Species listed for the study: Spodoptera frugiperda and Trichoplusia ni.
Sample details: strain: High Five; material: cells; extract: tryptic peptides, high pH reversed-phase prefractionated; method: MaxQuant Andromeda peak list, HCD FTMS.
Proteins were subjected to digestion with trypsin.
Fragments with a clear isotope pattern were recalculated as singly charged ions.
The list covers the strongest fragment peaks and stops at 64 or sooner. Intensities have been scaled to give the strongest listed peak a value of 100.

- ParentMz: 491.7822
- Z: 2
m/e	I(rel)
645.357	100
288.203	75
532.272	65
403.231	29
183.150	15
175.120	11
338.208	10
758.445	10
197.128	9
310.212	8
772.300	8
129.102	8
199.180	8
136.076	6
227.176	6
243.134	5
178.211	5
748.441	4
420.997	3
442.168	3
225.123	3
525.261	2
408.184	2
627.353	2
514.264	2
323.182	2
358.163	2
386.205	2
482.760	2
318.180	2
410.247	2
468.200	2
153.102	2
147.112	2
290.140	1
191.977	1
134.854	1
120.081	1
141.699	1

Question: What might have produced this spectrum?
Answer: [Gln->pyro-Glu]-QLILEDLR (99%)

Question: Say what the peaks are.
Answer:
| m/z | ion |
|---|---|
| 175.120 | y1+ |
| 197.128 | a2+ |
| 199.180 | int(LI-CO) |
| 225.123 | b2+ |
| 227.176 | int(LI) |
| 243.134 | int(LE) |
| 288.203 | y2+ |
| 310.212 | a3+ |
| 323.182 | y5++ |
| 338.208 | b3+ |
| 358.163 | int(LED) |
| 386.205 | y3-NH3+ |
| 403.231 | y3+ |
| 514.264 | y4-H2O+ |
| 532.272 | y4+ |
| 627.353 | y5-H2O+ |
| 645.357 | y5+ |
| 758.445 | y6+ |

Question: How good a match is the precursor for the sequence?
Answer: The expected m/z is 491.7820, making the error +0.4 ppm.